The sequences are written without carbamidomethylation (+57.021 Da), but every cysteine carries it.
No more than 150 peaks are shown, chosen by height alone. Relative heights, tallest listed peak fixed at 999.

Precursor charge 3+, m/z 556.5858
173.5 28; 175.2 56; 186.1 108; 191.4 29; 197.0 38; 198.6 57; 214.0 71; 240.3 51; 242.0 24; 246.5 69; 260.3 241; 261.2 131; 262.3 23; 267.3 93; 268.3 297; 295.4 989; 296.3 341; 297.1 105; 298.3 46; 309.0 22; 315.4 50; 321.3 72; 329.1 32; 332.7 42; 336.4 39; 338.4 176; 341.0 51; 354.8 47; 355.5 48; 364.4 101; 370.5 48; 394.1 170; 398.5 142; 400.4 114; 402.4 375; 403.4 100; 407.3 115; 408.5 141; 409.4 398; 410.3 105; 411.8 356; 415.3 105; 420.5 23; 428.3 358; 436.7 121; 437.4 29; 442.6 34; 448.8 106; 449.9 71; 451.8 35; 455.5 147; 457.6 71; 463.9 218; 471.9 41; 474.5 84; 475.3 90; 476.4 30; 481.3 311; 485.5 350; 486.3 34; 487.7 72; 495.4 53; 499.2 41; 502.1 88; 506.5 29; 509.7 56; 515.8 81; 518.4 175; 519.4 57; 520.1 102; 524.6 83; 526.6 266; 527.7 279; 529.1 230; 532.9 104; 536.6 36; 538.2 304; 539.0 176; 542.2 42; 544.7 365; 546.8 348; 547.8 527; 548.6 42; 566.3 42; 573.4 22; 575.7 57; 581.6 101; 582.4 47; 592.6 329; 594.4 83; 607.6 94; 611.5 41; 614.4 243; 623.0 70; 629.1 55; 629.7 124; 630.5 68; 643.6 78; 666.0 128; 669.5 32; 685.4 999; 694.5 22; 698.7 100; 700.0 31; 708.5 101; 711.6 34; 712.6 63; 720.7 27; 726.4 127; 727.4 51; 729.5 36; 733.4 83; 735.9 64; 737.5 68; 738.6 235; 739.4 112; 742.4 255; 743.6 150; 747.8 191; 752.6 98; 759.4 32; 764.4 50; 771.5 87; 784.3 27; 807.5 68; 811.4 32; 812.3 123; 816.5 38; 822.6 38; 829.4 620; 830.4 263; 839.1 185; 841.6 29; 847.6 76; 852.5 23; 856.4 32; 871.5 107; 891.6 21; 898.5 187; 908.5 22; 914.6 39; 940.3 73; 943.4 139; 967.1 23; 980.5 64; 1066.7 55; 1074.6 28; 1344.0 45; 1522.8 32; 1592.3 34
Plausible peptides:
* NHNGDTSISQEFYR, 0.99
PTMs: none
Elemental formula: C70H102N22O26
Mass error: +1.2 ppm
Protein: Probable alpha/beta-glucosidase agdC (M408DRAFT_328656, A0A0C2XLJ6)
Species: Serendipita vermifera
Assignments:
829.4 y6
485.5 y3
592.6 b11^2+
538.2 b5
527.7 b10^2+
830.4 y6 M+1
742.4 y5
614.4 y4
738.6 b13-H2O^2+
463.9 b9^2+
338.4 y2
743.6 y5 M+1
666.0 b12^2+
726.4 b7
415.3 y6^2+
321.3 y2-NH3
175.2 y1
727.4 b7 M+1
471.9 y7^2+
486.3 y3 M+1

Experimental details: The material is from Serendipita vermifera MAFF 305830. Conditions of this sample: method: 2D LC-MS/MS, LTQ Orbitrap. The peptides come from proteins digested with trypsin. MS2 resolution: low (0.5 m/z tolerance).